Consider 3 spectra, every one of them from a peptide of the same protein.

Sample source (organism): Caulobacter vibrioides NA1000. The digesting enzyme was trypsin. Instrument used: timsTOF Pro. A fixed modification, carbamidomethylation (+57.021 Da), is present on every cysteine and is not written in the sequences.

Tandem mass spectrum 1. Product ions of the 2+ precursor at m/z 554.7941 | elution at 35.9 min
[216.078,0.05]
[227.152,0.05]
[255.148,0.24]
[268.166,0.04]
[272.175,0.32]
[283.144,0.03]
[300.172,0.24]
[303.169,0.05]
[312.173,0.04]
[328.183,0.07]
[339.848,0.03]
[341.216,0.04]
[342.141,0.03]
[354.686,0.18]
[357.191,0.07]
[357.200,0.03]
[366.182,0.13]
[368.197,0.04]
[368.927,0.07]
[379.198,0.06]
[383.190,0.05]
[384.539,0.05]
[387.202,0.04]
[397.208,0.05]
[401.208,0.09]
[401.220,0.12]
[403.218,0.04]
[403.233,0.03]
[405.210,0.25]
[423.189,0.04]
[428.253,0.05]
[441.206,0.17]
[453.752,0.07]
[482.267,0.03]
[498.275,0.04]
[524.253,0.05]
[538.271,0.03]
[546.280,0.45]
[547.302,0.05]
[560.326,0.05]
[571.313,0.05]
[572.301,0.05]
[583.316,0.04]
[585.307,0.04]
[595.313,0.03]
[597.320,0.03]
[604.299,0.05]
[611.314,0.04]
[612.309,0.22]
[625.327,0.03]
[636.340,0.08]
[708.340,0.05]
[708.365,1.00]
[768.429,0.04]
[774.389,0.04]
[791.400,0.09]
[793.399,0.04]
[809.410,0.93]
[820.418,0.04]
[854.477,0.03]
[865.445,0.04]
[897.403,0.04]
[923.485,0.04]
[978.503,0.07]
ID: WITPGIVDAH
Estimated confidence: 98%
Peak labels: {"y7": 708.365, "y8": 809.410, "parent-NH3(2+)": 546.280, "a2": 272.175, "y8(2+)": 405.210, "b2": 300.172, "y7(2+)": 354.686, "y4": 441.206, "b3": 401.220, "y8-H2O": 791.400, "IVD internal": 328.183, "b4": 498.275, "y6": 611.314, "PGI internal": 268.166, "y3": 342.141}

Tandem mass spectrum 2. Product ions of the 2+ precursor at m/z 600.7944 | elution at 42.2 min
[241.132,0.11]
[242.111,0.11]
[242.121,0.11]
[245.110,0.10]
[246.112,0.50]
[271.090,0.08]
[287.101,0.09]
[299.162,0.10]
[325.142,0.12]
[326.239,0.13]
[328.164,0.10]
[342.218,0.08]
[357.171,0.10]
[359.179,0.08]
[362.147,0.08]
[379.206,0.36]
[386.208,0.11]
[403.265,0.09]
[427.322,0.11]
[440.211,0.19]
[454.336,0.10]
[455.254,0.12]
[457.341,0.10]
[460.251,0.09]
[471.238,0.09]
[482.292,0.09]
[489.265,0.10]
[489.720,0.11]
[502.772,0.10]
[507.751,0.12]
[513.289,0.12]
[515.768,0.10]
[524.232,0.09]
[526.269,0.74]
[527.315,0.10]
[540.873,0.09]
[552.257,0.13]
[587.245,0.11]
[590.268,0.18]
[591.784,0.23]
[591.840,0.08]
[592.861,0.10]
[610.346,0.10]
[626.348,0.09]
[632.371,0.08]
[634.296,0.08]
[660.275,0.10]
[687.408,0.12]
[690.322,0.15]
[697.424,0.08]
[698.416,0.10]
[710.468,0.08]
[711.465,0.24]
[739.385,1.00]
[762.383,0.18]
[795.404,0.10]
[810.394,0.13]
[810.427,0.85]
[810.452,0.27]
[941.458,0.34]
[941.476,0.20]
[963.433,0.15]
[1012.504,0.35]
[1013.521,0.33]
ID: STAMANVFGFR
Estimated confidence: 99%
Peak labels: {"y6": 739.385, "y7": 810.427, "y4": 526.269, "y3": 379.206, "y9": 1012.504, "y8": 941.458, "parent-H2O(2+)": 591.784, "b3-H2O": 242.111, "y8(2+)": 471.238}

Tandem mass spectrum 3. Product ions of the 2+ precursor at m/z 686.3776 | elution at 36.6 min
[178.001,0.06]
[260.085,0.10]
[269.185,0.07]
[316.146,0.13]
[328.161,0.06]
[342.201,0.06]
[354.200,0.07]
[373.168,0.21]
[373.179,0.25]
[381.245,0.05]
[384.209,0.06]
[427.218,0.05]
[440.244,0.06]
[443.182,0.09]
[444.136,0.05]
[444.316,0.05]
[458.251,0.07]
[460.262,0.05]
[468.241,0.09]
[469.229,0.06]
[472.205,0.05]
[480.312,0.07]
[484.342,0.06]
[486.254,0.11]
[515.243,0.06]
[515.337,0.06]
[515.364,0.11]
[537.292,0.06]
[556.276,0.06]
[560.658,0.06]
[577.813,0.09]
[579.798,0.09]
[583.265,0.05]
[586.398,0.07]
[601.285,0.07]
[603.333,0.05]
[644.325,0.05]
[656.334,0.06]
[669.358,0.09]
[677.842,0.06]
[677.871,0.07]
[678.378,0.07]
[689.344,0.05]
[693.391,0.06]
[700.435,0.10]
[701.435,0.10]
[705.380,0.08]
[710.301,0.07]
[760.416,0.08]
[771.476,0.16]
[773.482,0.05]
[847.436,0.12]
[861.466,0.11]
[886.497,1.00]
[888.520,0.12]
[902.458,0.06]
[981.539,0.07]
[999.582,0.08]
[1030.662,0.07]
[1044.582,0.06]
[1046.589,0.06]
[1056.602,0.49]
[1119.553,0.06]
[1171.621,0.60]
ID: SLDGIDANAAILAK
Estimated confidence: 99%
Peak labels: {"y9": 886.497, "y12": 1171.621, "y11": 1056.602, "b4": 373.168, "y8": 771.476, "b3": 316.146, "b5": 486.254, "y5": 515.364, "y7": 700.435, "y12-NH3(2+)": 577.813, "b5-H2O": 468.241, "y10": 999.582, "y6": 586.398, "parent-NH3(2+) 13C": 678.378, "b6": 601.285, "parent-NH3(2+)": 677.871, "ANAA internal": 328.161, "b6-H2O": 583.265, "y4": 444.316}

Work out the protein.
Imidazolonepropionase related amidohydrolase (CCNA_02050, A0A0H3C824).

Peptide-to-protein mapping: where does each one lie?
WITPGIVDAH (121-130), STAMANVFGFR (239-249), SLDGIDANAAILAK (357-370).

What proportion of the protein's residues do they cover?
35 of 489 residues, which is 7%.